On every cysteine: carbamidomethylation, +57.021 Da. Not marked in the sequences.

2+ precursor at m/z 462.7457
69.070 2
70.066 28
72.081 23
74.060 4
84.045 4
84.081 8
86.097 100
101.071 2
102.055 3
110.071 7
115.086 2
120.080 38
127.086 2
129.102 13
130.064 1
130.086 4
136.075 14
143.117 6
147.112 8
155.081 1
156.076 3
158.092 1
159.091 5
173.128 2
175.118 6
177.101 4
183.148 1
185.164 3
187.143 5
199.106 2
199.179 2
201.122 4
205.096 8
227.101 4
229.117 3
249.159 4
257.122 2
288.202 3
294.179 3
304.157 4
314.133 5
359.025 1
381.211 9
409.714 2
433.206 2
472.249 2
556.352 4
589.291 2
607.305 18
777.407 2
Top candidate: FGIPESFK
Match probability: 0.99
Precursor mass error: +1.7 ppm | Bond coverage: 6 of 7 | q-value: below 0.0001 | Protein: DNA-directed RNA polymerase subunit beta (rpoB, A0T0D7) | Residues: 1327-1334 | Precursor neutral mass: 923.477 Da
Annotated peaks: imm(L/I) at 86.097, imm(F) at 120.080, imm(P) at 70.066, y5 at 607.305, y1-H2O at 129.102, y3 at 381.211, y1 at 147.112, b2 at 205.096, imm(K-NH3) at 84.081, internal-PES at 314.133, y1-NH3 at 130.086, internal-PE at 227.101, imm(E-H2O) at 84.045, a2 at 177.101, y5^2+ at 304.157, imm(E) at 102.055, y2 at 294.179, y5-H2O at 589.291, y7 at 777.407, internal-PE-CO at 199.106

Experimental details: In terms of species, the sample is from Phaeodactylum tricornutum. Experimental condition: material: cells. Peptides were generated by digestion with trypsin. These spectra were measured on Q Exactive Plus.